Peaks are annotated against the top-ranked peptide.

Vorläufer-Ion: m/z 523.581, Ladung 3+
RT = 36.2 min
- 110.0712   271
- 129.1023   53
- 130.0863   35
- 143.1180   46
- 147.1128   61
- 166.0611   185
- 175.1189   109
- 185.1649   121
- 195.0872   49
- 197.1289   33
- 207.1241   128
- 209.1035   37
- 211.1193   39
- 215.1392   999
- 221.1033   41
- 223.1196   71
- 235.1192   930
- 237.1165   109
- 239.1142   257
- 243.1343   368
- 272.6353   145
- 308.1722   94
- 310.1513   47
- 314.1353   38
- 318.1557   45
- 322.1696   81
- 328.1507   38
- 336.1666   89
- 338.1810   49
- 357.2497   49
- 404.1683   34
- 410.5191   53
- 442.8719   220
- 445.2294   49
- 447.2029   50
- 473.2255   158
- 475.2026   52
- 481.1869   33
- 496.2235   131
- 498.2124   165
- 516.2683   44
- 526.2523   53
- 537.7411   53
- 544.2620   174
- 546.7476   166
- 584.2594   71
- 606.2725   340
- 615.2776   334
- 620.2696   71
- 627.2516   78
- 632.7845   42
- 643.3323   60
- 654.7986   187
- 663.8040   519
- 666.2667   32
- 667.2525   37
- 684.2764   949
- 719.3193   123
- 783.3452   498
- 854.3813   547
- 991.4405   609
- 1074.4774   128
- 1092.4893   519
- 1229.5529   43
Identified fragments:
175.1189 y1 +R
338.1810 y2 +Y
498.2124 y3 +C[Carbamidomethyl]
627.2516 y4 +E
684.2764 y5 +G
783.3452 y6 +V
854.3813 y7 +A
991.4405 y8 +H
496.2235 y8(2+)
1092.4893 y9 +T
546.7476 y9(2+)
1229.5529 y10 +H
615.2776 y10(2+)
410.5191 y10(3+)
663.8040 y11(2+) +P
442.8719 y11(3+)
243.1343 b2 +IE
481.1869 y3-NH3
666.2667 y5-H2O
667.2525 y5-NH3
1074.4774 y9-H2O
537.7411 y9-H2O(2+)
606.2725 y10-H2O(2+)
654.7986 y11-H2O(2+)
719.3193 y12-H2O(2+)
215.1392 a2
207.1241 int. PH-CO
209.1035 int. HA
211.1193 int. HT-CO
221.1033 int. HT-H2O
235.1192 int. PH
239.1142 int. HT
308.1722 int. HAV
310.1513 int. THA
318.1557 int. PHT-H2O
336.1666 int. PHT
473.2255 int. PHTH
544.2620 int. PHTHA
643.3323 int. PHTHAV
110.0712 Imm-H
Peptide: IEPHTHAVGEC[Carbamidomethyl]YR, probability 99%
Modified residues: carbamidomethylation on C11 | Chemical formula: C67H101N21O21S | Calculated mass: 1567.7202 Da | Matched intensity: 86% | Cleavages seen: 11 of 12 | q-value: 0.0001 | Source protein: Valine--tRNA ligase (valS, A0A857DKL6) | Organism: Dehalobacter restrictus | Observed mass: 1567.721 Da | Order not shown by the fragments: I1-E2

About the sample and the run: The origin of the sample is Dehalobacter restrictus. The digestion used trypsin. How were the spectra acquired? On Orbitrap Exploris 480, using HCD.